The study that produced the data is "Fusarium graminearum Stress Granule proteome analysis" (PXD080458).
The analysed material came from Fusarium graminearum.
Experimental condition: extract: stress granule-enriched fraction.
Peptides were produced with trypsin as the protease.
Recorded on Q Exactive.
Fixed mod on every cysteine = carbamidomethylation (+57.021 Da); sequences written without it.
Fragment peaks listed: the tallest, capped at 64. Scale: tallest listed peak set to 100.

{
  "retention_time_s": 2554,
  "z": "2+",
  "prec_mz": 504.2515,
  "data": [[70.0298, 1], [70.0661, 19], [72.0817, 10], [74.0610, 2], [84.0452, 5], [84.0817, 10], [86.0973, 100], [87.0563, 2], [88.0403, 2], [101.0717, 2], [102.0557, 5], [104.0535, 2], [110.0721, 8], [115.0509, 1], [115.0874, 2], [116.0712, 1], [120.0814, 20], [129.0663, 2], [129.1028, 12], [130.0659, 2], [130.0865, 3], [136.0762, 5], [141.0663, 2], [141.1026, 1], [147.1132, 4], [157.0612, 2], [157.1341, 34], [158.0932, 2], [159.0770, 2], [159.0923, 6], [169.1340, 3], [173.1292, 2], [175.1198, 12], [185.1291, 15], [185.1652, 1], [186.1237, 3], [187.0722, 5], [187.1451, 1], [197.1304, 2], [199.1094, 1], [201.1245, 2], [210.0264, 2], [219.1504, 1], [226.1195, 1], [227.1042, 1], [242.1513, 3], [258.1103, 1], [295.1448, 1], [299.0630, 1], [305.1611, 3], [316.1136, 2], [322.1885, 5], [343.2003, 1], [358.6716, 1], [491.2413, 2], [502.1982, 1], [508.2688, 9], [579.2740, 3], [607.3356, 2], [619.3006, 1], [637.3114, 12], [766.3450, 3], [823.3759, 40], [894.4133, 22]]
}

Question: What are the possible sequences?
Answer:
1) LAGEEWFR | 0.99

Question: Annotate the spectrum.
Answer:
- y1+, 175.12
- y2+, 322.19
- y3+, 508.27
- y4+, 637.31
- y6+, 823.38
- y7+, 894.41
- b2+, 185.13
- b3+, 242.15
- y1-NH3+, 158.09
- y2-NH3+, 305.16
- y3-NH3+, 491.24
- y4-H2O+, 619.30
- a2+, 157.13
- internal AG-CO, 101.07
- internal AG, 129.07
- internal GE-CO, 159.08
- internal GE, 187.07
- internal AGE, 258.11
- internal GEE, 316.11
- internal GEEW, 502.20
- immonium E-H2O, 84.05
- immonium L/I, 86.10
- immonium E, 102.06
- immonium F, 120.08
- immonium W, 159.09